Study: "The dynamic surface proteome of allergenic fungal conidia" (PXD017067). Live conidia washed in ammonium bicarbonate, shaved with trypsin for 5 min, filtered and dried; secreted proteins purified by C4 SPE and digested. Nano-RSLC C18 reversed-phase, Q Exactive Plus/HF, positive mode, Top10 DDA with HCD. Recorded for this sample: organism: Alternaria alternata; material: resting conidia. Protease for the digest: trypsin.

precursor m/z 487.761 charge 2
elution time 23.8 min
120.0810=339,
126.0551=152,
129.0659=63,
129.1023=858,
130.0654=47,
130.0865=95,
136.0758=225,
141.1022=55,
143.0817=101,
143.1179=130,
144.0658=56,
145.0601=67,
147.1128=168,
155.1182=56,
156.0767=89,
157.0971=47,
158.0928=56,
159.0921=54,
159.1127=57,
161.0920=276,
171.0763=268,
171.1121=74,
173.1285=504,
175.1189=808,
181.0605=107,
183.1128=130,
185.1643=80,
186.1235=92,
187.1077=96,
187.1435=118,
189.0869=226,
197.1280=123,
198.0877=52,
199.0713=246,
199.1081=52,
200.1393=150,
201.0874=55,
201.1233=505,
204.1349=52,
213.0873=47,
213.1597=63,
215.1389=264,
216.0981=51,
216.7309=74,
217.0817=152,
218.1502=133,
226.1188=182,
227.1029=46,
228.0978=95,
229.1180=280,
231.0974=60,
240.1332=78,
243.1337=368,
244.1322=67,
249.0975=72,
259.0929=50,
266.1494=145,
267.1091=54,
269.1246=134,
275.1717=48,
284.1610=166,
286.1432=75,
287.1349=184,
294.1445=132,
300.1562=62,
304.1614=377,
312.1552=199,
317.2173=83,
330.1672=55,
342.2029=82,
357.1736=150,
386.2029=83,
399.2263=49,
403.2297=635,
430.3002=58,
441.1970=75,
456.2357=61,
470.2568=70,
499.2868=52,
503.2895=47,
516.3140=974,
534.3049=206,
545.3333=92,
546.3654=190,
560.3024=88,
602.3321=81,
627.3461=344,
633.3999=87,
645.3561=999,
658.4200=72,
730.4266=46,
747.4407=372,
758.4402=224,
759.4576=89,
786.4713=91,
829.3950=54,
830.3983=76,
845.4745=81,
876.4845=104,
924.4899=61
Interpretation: ESIELVER
Certainty: 0.99
Elemental formula: C41H71N11O16
Theoretical neutral mass: 973.5080 Da
Bonds covered: 7 of 7
Stretches of unproven order: none
Peak annotations: 175.1189 (y1+); 304.1614 (y2+); 403.2297 (y3+); 516.3140 (y4+); 645.3561 (y5+); 758.4402 (y6+); 845.4745 (y7+); 217.0817 (b2+); 330.1672 (b3+); 158.0928 (y1-NH3+); 287.1349 (y2-NH3+); 386.2029 (y3-NH3+); 499.2868 (y4-NH3+); 627.3461 (y5-H2O+); 199.0713 (b2-H2O+); 312.1552 (b3-H2O+); 441.1970 (b4-H2O+); 189.0869 (a2+); 342.2029 (ELV internal)